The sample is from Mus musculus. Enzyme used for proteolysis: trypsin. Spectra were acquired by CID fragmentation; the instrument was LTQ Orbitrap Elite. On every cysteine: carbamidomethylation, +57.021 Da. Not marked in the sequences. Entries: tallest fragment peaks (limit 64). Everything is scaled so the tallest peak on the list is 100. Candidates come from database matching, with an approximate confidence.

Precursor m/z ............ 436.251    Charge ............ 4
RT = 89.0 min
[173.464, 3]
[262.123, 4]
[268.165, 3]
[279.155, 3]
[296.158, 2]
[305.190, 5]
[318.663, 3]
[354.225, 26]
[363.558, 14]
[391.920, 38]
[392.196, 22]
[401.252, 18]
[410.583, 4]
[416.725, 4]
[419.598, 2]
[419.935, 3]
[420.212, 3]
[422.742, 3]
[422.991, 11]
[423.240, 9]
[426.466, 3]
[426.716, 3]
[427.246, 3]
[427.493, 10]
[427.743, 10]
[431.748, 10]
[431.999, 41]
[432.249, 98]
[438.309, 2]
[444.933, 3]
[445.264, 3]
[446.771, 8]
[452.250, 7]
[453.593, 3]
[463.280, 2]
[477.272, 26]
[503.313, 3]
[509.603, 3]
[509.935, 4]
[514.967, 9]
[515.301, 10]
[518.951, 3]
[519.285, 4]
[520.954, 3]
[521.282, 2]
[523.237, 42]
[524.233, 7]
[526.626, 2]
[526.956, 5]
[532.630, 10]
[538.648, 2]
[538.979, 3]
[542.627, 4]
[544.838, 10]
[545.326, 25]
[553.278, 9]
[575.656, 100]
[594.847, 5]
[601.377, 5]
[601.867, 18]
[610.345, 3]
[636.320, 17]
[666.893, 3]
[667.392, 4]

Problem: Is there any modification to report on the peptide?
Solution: None to report.

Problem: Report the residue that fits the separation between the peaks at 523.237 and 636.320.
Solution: The residue mass of leucine or isoleucine (L/I) is 113.084, which matches the gap of 113.083.

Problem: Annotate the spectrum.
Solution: 392.196 = y3 +MNK, 523.237 = y4 +M, 262.123 = y4^2, 636.320 = y5 +L, 318.663 = y5^2, 416.725 = y7^2 +PV, 410.583 = y10^3 +RIK, 453.593 = y11^3 +E, 477.272 = y12^3 +A, 514.967 = y13^3 +I, 538.648 = y14^3 +A, 532.630 = b14^3, 296.158 = b3-NH3, 446.771 = b8-H2O^2, 544.838 = b10-H2O^2, 545.326 = b10-NH3^2, 601.377 = b11-H2O^2, 601.867 = b11-NH3^2, 666.893 = b12-H2O^2, 667.392 = b12-NH3^2, 431.748 = parent-H2O^4, 431.999 = parent-NH3^4, 438.309 = IKPV internal, 515.301 = y13^3 M+1, 538.979 = y14^3 M+1

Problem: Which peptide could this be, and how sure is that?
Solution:
- QAIAERIKPVLMMNK (99%)